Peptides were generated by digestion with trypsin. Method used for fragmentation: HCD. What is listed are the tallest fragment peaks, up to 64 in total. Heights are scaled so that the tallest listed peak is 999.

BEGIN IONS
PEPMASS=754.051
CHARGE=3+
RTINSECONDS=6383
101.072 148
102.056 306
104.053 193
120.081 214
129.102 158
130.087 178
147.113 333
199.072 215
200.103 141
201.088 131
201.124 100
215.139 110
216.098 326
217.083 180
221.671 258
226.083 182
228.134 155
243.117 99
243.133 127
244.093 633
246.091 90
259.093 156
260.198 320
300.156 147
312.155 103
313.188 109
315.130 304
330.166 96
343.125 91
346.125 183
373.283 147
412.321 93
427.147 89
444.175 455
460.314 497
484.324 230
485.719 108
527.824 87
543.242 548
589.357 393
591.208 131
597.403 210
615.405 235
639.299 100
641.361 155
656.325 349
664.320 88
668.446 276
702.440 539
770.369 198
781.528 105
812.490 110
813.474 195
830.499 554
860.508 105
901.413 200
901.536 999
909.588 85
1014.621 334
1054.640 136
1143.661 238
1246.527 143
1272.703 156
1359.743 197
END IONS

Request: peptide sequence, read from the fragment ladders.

Neutral precursor mass: 2259.131 Da, from m/z 754.051 at charge 3+.

y-ion ladder, read starting at the C-terminus, from H2O plus a proton (19.018):
y1 147.113: +128.095 = K
y2 260.198: +113.085 = L/I
y3 373.283: +113.085 = L/I
y4 460.314: +87.031 = S
y5 589.357: +129.043 = E
y6 702.440: +113.083 = L/I
y7 830.499: +128.059 = Q
y8 901.536: +71.037 = A
y9 1014.621: +113.085 = L/I
y10 1143.661: +129.040 = E
y11 1272.703: +129.042 = E
y12 1359.743: +87.040 = S
Delta mass, final y ion to intact peptide (MH+): 900.40 = a stretch that the mass alone does not identify

b ladder (N-terminus first), start = proton (1.007):
b2 244.093: +243.086 = tentatively D + Q, or E + N, or G + W, order unknown
b3 315.130: +71.037 = A
b4 444.175: +129.045 = E
b5 543.242: +99.067 = V
b6 656.325: +113.083 = L/I
b7 770.369: +114.044 = N
b8 901.413: +131.044 = M
b ion 1246.527: +345.114 = a stretch that the mass alone does not identify

That gives <gap 243.086>AEVLNMSEELAQLESLLK; these steps do not settle the rest. Leu and Ile weigh the same, so both are written L.

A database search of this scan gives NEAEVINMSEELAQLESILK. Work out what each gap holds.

The gap of 243.086 is NE, calculated 243.086.
Its calculated mass is 2259.130 Da, and the precursor gives 2259.131.

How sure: near certain
Ions assigned: imm Q 101.072; imm E 102.056; imm M 104.053; y1-H2O 129.102; y1-NH3 130.087; y1 147.113; internal SE-H2O 199.072; internal AQ 200.103; internal EA 201.088; internal SI 201.124; internal EL-CO 215.139; a2 216.098; internal SE 217.083; b2-H2O 226.083; internal IN 228.134; internal EL 243.133; b2 244.093; internal NM 246.091; internal EE 259.093; y2 260.198; internal AEV 300.156; internal LES-H2O 312.155; internal LAQ 313.188; b3 315.130; internal LES 330.166; internal SEE 346.125; y3 373.283; b4-NH3 427.147; b4 444.175; y4 460.314; b5 543.242; y5 589.357; b6-NH3 639.299; b6 656.325; y6 702.440; b7 770.369; y7-H2O 812.490; y7-NH3 813.474; y7 830.499; b8 901.413; y8 901.536; y9 1014.621; y10 1143.661; b11 1246.527; y11 1272.703; y12 1359.743